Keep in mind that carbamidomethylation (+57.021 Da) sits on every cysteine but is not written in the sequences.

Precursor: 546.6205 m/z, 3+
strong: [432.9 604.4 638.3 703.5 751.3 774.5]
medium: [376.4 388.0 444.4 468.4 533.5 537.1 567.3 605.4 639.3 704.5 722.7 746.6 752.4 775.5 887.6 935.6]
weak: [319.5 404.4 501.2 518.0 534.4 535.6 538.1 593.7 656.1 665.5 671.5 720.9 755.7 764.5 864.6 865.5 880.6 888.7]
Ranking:
* HGDAGEAIIAVAEKEK (near certain)
Theoretical neutral mass: 1636.8420 Da | Precursor mass error: -1.5 ppm | Bond coverage: 10 of 15 | Neutral mass: 1636.840 Da | Residues the ladder does not order: H1-G2, D3-E6, K14-E15
Marked peaks: 376.4 b8^2; 388.0 y7^2; 404.4 y3; 432.9 b9^2; 444.4 y8^2; 468.4 b10^2; 501.2 y9^2 or y15^3; 518.0 b11^2; 533.5 y4; 567.3 b6; 604.4 y5; 605.4 y5+i; 638.3 b7; 639.3 b7+i; 703.5 y6; 704.5 y6+i; 722.7 y14^2; 746.6 b15^2; 751.3 b8 or y15^2; 774.5 y7; 775.5 y7+i; 864.6 b9; 887.6 y8; 888.7 y8+i; 935.6 b10

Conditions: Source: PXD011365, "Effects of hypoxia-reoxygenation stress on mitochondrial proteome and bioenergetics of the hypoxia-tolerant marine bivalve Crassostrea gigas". Sample origin: Magallana gigas. Conditions of this sample: material: gill mitochondria; extract: phosphoprotein-enriched mitochondrial proteins. The digest was prepared with trypsin. Expect fragment mass errors of up to 0.5 m/z.